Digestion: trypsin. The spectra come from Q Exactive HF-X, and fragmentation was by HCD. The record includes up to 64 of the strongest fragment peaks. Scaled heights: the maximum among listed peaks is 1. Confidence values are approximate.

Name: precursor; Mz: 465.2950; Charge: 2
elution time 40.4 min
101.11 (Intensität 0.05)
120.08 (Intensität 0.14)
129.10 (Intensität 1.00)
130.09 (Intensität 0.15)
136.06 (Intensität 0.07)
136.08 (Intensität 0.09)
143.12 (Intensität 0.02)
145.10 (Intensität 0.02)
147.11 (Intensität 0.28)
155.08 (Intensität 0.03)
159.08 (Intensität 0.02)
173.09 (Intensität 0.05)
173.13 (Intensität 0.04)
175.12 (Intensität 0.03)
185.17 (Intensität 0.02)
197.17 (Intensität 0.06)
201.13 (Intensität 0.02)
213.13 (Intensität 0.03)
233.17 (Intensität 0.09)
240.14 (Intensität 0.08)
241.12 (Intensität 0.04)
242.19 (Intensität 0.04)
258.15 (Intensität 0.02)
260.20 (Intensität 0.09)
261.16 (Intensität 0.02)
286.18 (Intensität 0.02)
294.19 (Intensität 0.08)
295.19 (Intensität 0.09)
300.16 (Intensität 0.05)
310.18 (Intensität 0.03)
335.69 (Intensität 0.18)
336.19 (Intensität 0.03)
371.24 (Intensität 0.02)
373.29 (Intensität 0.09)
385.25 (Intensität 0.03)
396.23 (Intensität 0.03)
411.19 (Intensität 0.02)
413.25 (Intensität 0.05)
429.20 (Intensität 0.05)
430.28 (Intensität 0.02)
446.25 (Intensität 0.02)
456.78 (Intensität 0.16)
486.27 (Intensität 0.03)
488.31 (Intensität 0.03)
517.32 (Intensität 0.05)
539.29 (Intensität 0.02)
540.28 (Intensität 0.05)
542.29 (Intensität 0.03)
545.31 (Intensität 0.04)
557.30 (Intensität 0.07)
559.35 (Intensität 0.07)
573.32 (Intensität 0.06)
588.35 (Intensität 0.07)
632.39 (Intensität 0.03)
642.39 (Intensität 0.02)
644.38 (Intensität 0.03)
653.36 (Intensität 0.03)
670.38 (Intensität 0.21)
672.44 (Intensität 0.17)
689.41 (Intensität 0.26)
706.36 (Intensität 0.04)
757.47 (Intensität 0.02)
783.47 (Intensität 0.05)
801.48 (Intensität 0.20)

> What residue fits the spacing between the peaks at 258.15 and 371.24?
Taking the difference yields 113.09, in agreement with leucine or isoleucine (L/I), residue mass 113.08.

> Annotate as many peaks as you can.
y_1+ 147.11, y_2+ 260.20, y_3+ 373.29, y_4+ 488.31, y_5+ 559.35, y_6+ 672.44, y_7+ 801.48, b_2+ 258.15, b_3+ 371.24, b_5+ 557.30, b_7+ 783.47, y_1-H2O+ 129.10, y_1-NH3+ 130.09, y_2-H2O+ 242.19, b_2-H2O+ 240.14, b_2-NH3+ 241.12, b_4-NH3++ 213.13, b_5-H2O+ 539.29, b_5-NH3+ 540.28, b_6-NH3+ 653.36, a_1+ 101.11, prec-NH3++ 456.78, internal IAD 300.16, internal IADI 413.25, internal EIAD 429.20

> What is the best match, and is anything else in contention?
- KEIADILK 99%

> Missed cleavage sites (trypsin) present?
Yes, 1; the enzyme did not cut after K1.

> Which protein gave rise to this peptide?
Small ribosomal subunit protein uS8 (rpsH, A0A1D2LJB2, Brochothrix thermosphacta), residues 34 to 41.

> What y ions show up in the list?
y1, y2, y3, y4, y5, y6 and y7.

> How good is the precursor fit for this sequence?
The computed m/z is 465.2869; the error is therefore +17.3 ppm.